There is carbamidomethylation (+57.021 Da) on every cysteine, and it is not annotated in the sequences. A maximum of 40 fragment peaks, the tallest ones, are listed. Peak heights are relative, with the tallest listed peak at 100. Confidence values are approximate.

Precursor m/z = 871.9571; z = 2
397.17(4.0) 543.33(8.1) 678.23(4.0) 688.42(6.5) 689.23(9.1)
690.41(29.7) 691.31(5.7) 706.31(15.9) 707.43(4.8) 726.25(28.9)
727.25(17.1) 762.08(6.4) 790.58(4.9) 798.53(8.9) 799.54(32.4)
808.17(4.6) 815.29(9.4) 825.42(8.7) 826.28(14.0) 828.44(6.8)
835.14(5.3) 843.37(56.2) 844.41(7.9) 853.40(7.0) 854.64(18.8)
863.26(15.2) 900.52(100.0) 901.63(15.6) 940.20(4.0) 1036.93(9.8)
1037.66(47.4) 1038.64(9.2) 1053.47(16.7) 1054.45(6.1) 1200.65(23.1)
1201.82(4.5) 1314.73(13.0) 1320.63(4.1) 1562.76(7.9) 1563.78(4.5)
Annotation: y6 (690.41); y8 +PL (900.52); y9 +H (1037.66); y10 +Y (1200.65); y11 +N (1314.73); y12²⁺ +H (726.25); y13²⁺ +A (762.08); y14²⁺ +G (790.58); b5 (543.33); b6 +Y (706.31); b7 +H (843.37); b9 +PL (1053.47); b12 +PVA (1320.63); b6-H2O (688.42); b6-NH3 (689.23); b7-H2O (825.42); b7-NH3 (826.28); a6 (678.23); a7 (815.29); prec-H2O²⁺ (863.26); y6+i (691.31); b6+i (707.43); b7+i (844.41); y8+i (901.63); y9+i (1038.64); b9+i (1054.45); y10+i (1201.82)
Proposed sequence: YGAHNYHPLPVALER[Label:13C(6)]
Confidence: 0.99
Mods: a heavy SILAC label on R15
Molecular formula: C74[13C]6H117N23O21
Theoretical neutral mass: 1741.8996 Da
Precursor mass error: +0.0 ppm
Bonds covered: 9 of 14
From protein: Ornithine aminotransferase, mitochondrial (Oat, P29758)
Location: 50-64
Protein's organism: Mus musculus
Neutral mass: 1741.900 Da
Order not shown by the fragments: P8-L9, P10-A12, L13-R15

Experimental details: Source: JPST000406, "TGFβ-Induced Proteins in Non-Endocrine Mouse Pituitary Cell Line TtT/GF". Species of origin: Mus musculus. Sample conditions: strain: TtT/GF; material: cultured cells; silac mix: vehicle (light) and TGFβ (heavy); fraction: fraction 15. Proteolysis: trypsin. Spectrometer: LTQ Orbitrap. Low-resolution MS/MS; allow 0.5 m/z on fragment masses.